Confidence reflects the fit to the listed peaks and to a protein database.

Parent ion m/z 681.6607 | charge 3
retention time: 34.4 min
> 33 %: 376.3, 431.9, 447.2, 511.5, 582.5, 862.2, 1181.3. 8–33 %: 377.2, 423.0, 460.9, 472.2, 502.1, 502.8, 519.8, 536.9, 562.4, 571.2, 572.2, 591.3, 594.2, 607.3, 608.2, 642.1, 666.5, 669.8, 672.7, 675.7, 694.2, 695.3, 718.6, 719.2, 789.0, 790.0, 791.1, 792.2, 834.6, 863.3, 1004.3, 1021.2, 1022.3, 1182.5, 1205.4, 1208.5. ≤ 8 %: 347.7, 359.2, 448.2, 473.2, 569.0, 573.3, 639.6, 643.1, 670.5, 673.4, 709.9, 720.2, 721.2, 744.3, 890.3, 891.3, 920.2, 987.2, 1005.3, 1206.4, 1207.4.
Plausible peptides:
* [TMT6plex]-SYNPNDTC[Carbamidomethyl]PASC[Carbamidomethyl]AK[TMT6plex], probability 99%
Modifications: a TMT 6/10/11-plex tag on the N-terminus, carbamidomethylation on C8, carbamidomethylation on C12 and a TMT 6/10/11-plex tag on K14; Chemical formula: C79[13C]8H137N21[15N]2O29S2; Monoisotopic mass: 2041.9603 Da; Precursor error: -0.0 ppm; Share of listed intensity explained: 60%; Backbone bonds with an ion: 9 of 13; Source protein: Tetraspanin-13 (Tspan13, Q9D8C2); Species: Mus musculus
Fragment matches: y1+ (376.3), y2+ (447.2), y3+ (607.3), y4+ (694.2), y4++ (347.7), y6+ (862.2), y6++ (431.9), y8++ (562.4), b3+ (594.2), b6+ (920.2), b7+ (1021.2), b8+ (1181.3), b8++ (591.3), b9++ (639.6), b11++ (718.6), b13++ (834.6), y1-NH3+ (359.2), b8-H2O++ (582.5), b11-H2O++ (709.9), y7++ or b7++ (511.5), y1+ iso1 (377.2), y2+ iso1 (448.2), y3+ iso1 (608.2), y4+ iso1 (695.3), y6+ iso1 (863.3)

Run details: Sample species: Mus musculus. The protease here was trypsin. Fragmented by CID. Fragment masses are of low resolution, good to about 0.5 m/z.